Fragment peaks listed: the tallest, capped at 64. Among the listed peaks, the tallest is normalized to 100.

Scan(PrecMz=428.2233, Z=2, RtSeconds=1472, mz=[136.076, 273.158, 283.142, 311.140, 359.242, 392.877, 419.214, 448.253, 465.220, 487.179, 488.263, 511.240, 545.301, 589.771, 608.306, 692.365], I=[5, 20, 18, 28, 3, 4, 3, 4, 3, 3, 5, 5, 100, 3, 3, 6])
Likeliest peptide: YFPTTAR (good)
Modifications: none
Elemental formula: C40H58N10O11
Precursor mass error: +4.0 ppm
Bond coverage: 3 of 6
Stretches of unproven order: T4-R7
What each peak is: 545.301 [y5], 311.140 [b2], 273.158 [y5²⁺], 283.142 [a2], 692.365 [y6], 136.076 [imm. Y], 448.253 [y4], 419.214 [precursor-H2O²⁺]

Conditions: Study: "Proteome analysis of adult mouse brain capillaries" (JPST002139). Taxon: Mus musculus. Sample details: time: adult. Peptides were produced with trypsin as the protease. The instrument was TripleTOF 5600.